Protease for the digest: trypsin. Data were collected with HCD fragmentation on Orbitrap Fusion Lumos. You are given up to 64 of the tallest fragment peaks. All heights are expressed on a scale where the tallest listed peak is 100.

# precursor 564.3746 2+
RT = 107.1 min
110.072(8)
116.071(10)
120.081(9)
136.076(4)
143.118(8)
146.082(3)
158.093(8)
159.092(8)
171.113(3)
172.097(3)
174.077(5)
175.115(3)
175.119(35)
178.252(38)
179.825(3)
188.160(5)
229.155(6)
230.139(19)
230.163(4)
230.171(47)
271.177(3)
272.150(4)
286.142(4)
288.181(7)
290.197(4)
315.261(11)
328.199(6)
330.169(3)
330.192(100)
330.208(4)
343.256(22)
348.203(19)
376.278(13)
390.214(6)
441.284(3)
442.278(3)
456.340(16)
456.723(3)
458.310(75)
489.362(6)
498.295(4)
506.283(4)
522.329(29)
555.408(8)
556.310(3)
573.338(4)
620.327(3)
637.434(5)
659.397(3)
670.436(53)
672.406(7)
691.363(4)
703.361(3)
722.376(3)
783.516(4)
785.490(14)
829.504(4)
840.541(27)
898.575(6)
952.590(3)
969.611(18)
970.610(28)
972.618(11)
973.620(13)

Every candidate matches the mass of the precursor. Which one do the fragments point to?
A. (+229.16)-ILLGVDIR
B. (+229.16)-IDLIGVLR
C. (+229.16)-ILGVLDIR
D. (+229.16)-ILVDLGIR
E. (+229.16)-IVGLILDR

D - (+229.16)-ILVDLGIR. b and y ions matched: 6 for A, 4 for B, 6 for C, 11 for D and 3 for E.

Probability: 99%
Marked peaks:
y(4) 458.310
b(4) 670.436
whole tag 230.171
y(1) 175.119
b(6) 840.541
b(1) 343.256
b(2) 456.340
y(7) 785.490
a(1) 315.261
y(1)-NH3 158.093
b(3) 555.408
y(6) 672.406
y(3)-NH3 328.199
y(5) 573.338
DLG internal 286.142
b(5) 783.516
y(5)-NH3 556.310
y(2)-NH3 271.177
y(4)-NH3 441.284